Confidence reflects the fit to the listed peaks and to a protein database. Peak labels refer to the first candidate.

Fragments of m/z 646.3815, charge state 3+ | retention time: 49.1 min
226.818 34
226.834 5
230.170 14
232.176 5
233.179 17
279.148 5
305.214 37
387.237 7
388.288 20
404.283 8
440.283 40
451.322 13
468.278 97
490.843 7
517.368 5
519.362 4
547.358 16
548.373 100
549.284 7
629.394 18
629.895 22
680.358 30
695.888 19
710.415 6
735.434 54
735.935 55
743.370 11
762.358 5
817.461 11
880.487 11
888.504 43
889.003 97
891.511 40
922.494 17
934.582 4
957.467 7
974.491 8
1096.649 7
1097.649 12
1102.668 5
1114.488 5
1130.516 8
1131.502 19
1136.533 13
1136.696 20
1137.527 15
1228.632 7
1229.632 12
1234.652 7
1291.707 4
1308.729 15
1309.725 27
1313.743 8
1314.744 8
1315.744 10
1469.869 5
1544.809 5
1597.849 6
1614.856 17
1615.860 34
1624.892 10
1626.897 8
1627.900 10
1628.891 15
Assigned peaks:
548.373  y2
468.278  b1
735.935  y7++ M+1
735.434  y7++
440.283  a1
305.214  cleaved tag
680.358  b3
629.895  y5++ M+1
629.394  y5++
922.494  int PDYNK[TMTpro]
451.322  y1
957.467  b5
490.843  y3++
710.415  int YNK[TMTpro]
1469.869  y7
Putative peptide: [TMTpro]-YPDYNK[TMTpro]PK[TMTpro] 0.99
PTMs: a TMTpro tag on the N-terminus, a TMTpro tag on K6 and a TMTpro tag on K8
Calculated mass: 1936.1240 Da
Error: -0.7 ppm
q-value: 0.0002
Source protein: Membrane protein insertase YidC (yidC, Q6MGL3)
Location: 37-44
Protein's organism: Bdellovibrio bacteriovorus
Observed mass: 1936.123 Da

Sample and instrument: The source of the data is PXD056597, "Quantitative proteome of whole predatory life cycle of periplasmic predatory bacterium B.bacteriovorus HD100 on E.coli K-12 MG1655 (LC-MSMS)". Source organism: Bdellovibrio bacteriovorus HD100. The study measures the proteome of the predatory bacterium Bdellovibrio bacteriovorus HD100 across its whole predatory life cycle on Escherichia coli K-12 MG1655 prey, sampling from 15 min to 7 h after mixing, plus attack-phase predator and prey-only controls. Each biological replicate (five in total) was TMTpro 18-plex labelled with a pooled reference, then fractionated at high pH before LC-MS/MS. Proteolysis: trypsin. Instrument for these spectra: Orbitrap Fusion Lumos.